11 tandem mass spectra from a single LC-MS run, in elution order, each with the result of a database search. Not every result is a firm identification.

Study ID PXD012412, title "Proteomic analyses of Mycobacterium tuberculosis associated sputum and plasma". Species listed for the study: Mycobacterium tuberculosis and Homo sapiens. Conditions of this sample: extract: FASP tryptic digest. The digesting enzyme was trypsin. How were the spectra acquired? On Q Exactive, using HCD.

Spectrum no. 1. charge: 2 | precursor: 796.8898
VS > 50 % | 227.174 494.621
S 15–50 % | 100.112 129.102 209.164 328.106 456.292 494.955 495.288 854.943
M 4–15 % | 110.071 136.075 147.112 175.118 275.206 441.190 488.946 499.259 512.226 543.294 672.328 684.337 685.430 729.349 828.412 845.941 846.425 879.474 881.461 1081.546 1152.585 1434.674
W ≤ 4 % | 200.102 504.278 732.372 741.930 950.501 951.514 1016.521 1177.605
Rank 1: SCHLAMAPNHAVVSR
Estimated confidence: probable
Other possibilities: none close
Interpreted peaks: y1 +R at 175.12, y8 at 879.47, y9 +A at 950.50, y10 +M at 1081.55, y11 +A at 1152.59, b3 +SCH at 328.11, b4 +L at 441.19, b5 +A at 512.23, immonium H at 110.07

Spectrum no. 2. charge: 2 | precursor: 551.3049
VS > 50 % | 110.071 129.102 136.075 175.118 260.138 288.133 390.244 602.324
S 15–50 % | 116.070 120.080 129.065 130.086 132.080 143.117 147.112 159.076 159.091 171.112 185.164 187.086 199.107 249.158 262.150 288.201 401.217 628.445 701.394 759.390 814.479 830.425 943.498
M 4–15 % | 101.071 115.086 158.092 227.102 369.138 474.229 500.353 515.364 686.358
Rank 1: TWLVPDSRK
Estimated confidence: secure
Other possibilities: none close
Interpreted peaks: y1 +K at 147.11, y3 +SR at 390.24, y5 +PD at 602.32, y6 +V at 701.39, y7 +L at 814.48, b2 +TW at 288.13, b3 +L at 401.22, y1-H2O at 129.10, y1-NH3 at 130.09, a2 at 260.14, immonium W at 159.09

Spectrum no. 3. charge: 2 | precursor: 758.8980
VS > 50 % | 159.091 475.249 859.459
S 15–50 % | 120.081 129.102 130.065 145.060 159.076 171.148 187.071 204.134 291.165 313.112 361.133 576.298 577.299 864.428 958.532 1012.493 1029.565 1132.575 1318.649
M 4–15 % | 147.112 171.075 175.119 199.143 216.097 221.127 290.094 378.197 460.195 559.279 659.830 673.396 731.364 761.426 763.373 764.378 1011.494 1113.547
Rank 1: VVWCAVGEQELRK
Estimated confidence: secure
Other possibilities: none close
Interpreted peaks: y1 +K at 147.11, y5 at 673.40, y7 +GE at 859.46, y8 +V at 958.53, y9 +A at 1029.57, y10 +C at 1132.58, y11 +W at 1318.65, y11++ at 659.83, b2 +VV at 199.14, y1-H2O at 129.10, a2 at 171.15, WCA internal at 361.13, immonium W at 159.09

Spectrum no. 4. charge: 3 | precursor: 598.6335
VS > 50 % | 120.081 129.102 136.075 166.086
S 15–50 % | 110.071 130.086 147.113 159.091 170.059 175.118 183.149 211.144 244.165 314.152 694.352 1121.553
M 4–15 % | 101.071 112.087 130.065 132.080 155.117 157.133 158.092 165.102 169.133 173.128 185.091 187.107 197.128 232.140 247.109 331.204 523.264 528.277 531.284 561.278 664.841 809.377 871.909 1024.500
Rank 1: VM[+15.9949]PICLPSKDYAEVGR
Estimated confidence: secure
Other possibilities: none close
Interpreted peaks: y1 +R at 175.12, y2 +G at 232.14, y3 +V at 331.20, y5 +AE at 531.28, y6 +Y at 694.35, y7 +D at 809.38, y9 +SK at 1024.50, y10 +P at 1121.55, y10++ at 561.28, b2 +VM[+15.9949] at 247.11, y1-NH3 at 158.09, PIC internal at 314.15, immonium R-NH3 at 112.09, immonium Y at 136.08

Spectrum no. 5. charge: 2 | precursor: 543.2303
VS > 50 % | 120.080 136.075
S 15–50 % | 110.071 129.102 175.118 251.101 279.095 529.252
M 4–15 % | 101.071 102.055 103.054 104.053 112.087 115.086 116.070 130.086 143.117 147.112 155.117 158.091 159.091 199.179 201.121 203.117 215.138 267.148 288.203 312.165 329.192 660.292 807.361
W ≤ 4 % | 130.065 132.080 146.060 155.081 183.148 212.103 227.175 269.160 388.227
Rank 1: DYFMPCPGR
Estimated confidence: secure
Other possibilities: none close
Interpreted peaks: y1 +R at 175.12, y3 +PG at 329.19, y5 +PC at 529.25, y6 +M at 660.29, y7 +F at 807.36, b2 +DY at 279.10, y1-NH3 at 158.09, y3-NH3 at 312.17, a2 at 251.10, PG internal at 155.08, immonium M at 104.05, immonium R-NH3 at 112.09, immonium F at 120.08, immonium Y at 136.08

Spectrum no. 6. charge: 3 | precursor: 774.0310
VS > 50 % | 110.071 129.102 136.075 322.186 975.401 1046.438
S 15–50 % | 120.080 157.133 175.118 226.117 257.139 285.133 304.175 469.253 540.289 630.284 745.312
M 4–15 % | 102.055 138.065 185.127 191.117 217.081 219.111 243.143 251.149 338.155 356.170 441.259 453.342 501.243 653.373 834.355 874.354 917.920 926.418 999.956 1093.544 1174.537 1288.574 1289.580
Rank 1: ALHFAISEYNKATEDEYYR
Estimated confidence: secure
Other possibilities: none close
Interpreted peaks: y1 +R at 175.12, y3 +YY at 501.24, y4 +E at 630.28, y5 +D at 745.31, y6 +E at 874.35, y7 +T at 975.40, y8 +A at 1046.44, y9 +K at 1174.54, y10 +N at 1288.57, y13++ +SEY at 834.36, y15++ +AI at 926.42, y16++ +F at 999.96, b2 +AL at 185.13, b3 +H at 322.19, b4 +F at 469.25, b5 +A at 540.29, b6 +I at 653.37, b3-H2O at 304.18, a2 at 157.13, a4 at 441.26, FA-CO internal at 191.12, SE internal at 217.08, FA internal at 219.11, NK internal at 243.14, LH internal at 251.15, HF-CO internal at 257.14, HF internal at 285.13, HFA internal at 356.17, immonium E at 102.06, immonium H at 110.07, immonium F at 120.08, immonium Y at 136.08, y10 isotope at 1289.58

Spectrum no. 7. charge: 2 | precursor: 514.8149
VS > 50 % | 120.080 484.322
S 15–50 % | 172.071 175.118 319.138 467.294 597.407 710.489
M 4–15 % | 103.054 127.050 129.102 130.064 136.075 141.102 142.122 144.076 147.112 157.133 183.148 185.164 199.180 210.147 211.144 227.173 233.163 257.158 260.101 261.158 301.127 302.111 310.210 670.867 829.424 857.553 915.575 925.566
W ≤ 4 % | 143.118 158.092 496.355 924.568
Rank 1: NGFLLPLVR
Estimated confidence: secure
Other possibilities: none close
Interpreted peaks: y1 +R at 175.12, y4 +PLV at 484.32, y5 +L at 597.41, y6 +L at 710.49, y7 +F at 857.55, b2 +NG at 172.07, b3 +F at 319.14, y1-NH3 at 158.09, y2-NH3 at 257.16, y4-NH3 at 467.29, b3-H2O at 301.13, b3-NH3 at 302.11, a2 at 144.08, LP-CO internal at 183.15, LL-CO internal at 199.18, LP internal at 211.14, LL internal at 227.17, FL-CO internal at 233.16, FL internal at 261.16, PLV internal at 310.21, immonium F at 120.08

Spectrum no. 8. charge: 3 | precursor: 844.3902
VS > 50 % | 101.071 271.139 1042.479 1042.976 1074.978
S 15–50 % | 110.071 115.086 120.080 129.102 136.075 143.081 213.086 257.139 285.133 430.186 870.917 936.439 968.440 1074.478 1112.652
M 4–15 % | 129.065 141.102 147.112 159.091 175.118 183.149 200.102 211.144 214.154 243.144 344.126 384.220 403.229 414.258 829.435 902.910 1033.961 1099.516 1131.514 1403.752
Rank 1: AAQLPDMPLEELGQQVDCDRM[+15.9949]R
Estimated confidence: probable
Other possibilities: AAQLPDM[+15.9949]PLEELGQQVDCDRMR - outside chance
The peaks do not settle the modification site.
Interpreted peaks (first sequence): y1 +R at 175.12, y15++ at 902.91, y16++ +M at 968.44, y18++ +PD at 1074.48, b2 +AA at 143.08, b3 +Q at 271.14, b4 +L at 384.22, y3-CH4SO at 414.26, y15-CH4SO++ at 870.92, y16-CH4SO++ at 936.44, y18-CH4SO++ at 1042.48, a2 at 115.09, a3 at 243.14, PDM internal at 344.13, immonium Q at 101.07, y18-CH4SO++ isotope at 1042.98, y18++ isotope at 1074.98

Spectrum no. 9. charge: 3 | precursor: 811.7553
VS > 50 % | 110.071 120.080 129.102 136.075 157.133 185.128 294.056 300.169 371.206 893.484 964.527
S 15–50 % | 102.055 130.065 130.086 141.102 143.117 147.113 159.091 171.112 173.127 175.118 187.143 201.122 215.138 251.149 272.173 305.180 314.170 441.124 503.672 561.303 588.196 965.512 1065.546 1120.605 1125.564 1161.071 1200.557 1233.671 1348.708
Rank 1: IAEYMNHLIDIGVAGFRLDASK
Estimated confidence: uncertain
Other possibilities: IAEYMNHLIDIGVAGFRIDASK - uncertain
I/L variants: identical fragment masses.
Interpreted peaks (first sequence): y1 +K at 147.11, y3 +AS at 305.18, y8 at 893.48, y9 +A at 964.53, y11 +GV at 1120.61, y12 +I at 1233.67, y13 +D at 1348.71, b2 +IA at 185.13, b3 +E at 314.17, b10 at 1200.56, y1-H2O at 129.10, y1-NH3 at 130.09, a2 at 157.13, IG-CO internal at 143.12, IG internal at 171.11, HL internal at 251.15, immonium E at 102.06, immonium H at 110.07, immonium F at 120.08, immonium Y at 136.08

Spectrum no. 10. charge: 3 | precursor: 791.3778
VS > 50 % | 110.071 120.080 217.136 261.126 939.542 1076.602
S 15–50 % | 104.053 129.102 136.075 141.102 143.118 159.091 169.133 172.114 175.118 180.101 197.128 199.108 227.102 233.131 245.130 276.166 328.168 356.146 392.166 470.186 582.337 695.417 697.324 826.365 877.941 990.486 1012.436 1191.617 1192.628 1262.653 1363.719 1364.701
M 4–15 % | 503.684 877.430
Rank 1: CSRMEPRFCADHPFLFFIR
Estimated confidence: probable
Other possibilities: none close
Interpreted peaks: y1 +R at 175.12, y4 +FFI at 582.34, y5 +L at 695.42, y7 +PF at 939.54, y8 +H at 1076.60, y9 +D at 1191.62, y10 +A at 1262.65, immonium M at 104.05, immonium H at 110.07, immonium F at 120.08, y9 isotope at 1192.63

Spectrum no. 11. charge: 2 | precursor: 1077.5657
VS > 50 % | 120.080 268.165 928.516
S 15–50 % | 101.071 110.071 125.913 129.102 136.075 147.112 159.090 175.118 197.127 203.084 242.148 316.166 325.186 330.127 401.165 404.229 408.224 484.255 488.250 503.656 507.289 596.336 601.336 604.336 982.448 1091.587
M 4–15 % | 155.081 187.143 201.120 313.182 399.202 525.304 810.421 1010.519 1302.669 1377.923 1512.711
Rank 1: ATLVCLISDFYPGAVTVAWK
Estimated confidence: probable
Other possibilities: none close
Interpreted peaks: y1 +K at 147.11, y3 +AW at 404.23, y5 +TV at 604.34, y9 at 928.52, y10 +Y at 1091.59, b5 at 488.25, b6 +L at 601.34, y1-H2O at 129.10, y2-NH3 at 316.17, b2-H2O at 155.08, b3-H2O at 268.17, VC internal at 203.08, PGAV internal at 325.19, PGAVTV internal at 525.30, immonium F at 120.08, immonium Y at 136.08, immonium W at 159.09